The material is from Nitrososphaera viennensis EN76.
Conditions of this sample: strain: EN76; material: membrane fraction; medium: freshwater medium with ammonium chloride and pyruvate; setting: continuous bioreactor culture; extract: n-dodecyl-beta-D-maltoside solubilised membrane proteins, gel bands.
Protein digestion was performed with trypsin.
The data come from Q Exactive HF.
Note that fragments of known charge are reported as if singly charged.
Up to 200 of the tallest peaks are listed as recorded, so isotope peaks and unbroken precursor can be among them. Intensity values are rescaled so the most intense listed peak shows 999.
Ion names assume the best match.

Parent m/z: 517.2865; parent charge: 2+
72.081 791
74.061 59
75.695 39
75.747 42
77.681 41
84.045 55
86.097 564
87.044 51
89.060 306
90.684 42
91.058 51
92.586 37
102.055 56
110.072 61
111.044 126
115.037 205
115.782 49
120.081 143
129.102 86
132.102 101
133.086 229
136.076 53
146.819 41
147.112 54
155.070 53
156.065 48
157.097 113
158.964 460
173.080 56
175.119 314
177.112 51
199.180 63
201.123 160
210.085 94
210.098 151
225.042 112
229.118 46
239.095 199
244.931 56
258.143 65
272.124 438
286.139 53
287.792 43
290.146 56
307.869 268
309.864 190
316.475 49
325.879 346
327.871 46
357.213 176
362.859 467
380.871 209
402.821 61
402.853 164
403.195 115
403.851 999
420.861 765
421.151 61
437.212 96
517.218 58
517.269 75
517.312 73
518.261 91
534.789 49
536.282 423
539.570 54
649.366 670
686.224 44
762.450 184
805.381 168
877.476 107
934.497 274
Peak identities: y1 +R (175.119); y2 +D (290.146); y3 +F (437.212); y4 +V (536.282); y5 +I (649.366); y6 +I (762.450); y7 +D (877.476); y8 +G (934.497); b2 +VG (157.097); b3 +D (272.124); a2 (129.102); int GDI (286.139); V immonium (72.081); L/I immonium (86.097); F immonium (120.081)
Proposed peptide: VGDIIVFDR 0.99
Share of listed intensity explained: 35%
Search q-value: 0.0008
Observed mass: 1032.558 Da